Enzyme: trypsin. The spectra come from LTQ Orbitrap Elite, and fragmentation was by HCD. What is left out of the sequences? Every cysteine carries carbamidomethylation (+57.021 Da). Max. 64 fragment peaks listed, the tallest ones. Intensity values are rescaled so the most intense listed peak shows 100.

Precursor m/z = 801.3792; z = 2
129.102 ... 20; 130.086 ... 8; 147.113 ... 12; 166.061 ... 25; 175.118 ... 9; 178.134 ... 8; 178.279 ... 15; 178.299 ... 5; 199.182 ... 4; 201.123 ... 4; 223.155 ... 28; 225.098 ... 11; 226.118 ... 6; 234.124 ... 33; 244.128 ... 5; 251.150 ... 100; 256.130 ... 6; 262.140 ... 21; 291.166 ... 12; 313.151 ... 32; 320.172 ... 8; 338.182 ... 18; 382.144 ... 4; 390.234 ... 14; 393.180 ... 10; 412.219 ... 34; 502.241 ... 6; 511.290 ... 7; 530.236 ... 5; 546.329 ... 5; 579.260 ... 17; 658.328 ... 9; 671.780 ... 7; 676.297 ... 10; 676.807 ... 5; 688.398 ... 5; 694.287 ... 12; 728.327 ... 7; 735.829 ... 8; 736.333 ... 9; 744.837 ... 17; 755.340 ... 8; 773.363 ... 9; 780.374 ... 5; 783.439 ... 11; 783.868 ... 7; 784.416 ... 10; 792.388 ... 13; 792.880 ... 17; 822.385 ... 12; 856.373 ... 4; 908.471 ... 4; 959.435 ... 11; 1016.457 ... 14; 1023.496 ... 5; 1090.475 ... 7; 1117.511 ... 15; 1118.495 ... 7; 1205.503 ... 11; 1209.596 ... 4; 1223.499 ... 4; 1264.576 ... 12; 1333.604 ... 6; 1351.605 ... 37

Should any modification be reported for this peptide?
No, nothing to report.

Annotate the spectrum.
147.113 y1, 262.140 y2, 393.180 y3, 579.260 y4, 694.287 y5, 822.385 y6, 959.435 y7, 1016.457 y8, 1117.511 y9, 1264.576 y10, 1351.605 y11, 744.837 y12++, 251.150 b2, 338.182 b3, 780.374 b7, 908.471 b8, 1023.496 b9, 728.327 b12++, 129.102 y1-H2O, 130.086 y1-NH3, 244.128 y2-H2O, 1333.604 y11-H2O, 735.829 y12-H2O++, 736.333 y12-NH3++, 320.172 b3-H2O, 223.155 a2, 225.098 internal HS

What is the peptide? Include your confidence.
#1 LHSFTGHKDWMDK: 99%